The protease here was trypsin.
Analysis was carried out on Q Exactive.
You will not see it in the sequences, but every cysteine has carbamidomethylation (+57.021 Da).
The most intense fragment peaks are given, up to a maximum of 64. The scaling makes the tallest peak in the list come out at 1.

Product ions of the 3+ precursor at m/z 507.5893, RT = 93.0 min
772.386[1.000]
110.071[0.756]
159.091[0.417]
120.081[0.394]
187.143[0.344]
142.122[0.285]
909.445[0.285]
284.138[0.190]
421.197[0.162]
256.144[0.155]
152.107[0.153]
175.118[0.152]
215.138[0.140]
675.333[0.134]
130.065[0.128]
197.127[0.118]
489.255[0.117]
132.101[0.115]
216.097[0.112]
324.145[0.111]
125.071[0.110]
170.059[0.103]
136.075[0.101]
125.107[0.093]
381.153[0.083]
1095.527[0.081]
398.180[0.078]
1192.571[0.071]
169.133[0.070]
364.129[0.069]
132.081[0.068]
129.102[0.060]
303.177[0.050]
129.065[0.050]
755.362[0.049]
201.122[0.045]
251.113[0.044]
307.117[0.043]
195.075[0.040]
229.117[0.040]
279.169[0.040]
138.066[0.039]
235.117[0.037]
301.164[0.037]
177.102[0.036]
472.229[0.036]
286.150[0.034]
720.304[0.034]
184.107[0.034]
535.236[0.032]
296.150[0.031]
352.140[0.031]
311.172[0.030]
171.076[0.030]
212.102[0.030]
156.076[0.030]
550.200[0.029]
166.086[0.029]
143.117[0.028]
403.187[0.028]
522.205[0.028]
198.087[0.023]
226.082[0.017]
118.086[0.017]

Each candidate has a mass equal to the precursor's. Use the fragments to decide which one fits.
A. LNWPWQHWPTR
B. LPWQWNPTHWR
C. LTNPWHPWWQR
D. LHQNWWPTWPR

C - LTNPWHPWWQR. How many b and y ions does each candidate match? 1 for A, 1 for B, 9 for C and 1 for D.

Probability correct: 99%
Marked peaks: immonium H at 110.071, immonium W at 159.091, y1 at 175.118, int NP-CO at 184.107, a2 at 187.143, b2-H2O at 197.127, int TN-H2O at 198.087, int NP at 212.102, b2 at 215.138, int TN at 216.097, int HP at 235.117, int PW-CO at 256.144, int PW at 284.138, y2-NH3 at 286.150, int WH-CO at 296.150, y2 at 303.177, b3-H2O at 311.172, int WH at 324.145, int NPW at 398.180, int PWH at 421.197, y3-NH3 at 472.229, y3 at 489.255, int NPWH at 535.236, y4 at 675.333, y5-NH3 at 755.362, y5 at 772.386, y6 at 909.445, y7 at 1095.527, y8 at 1192.571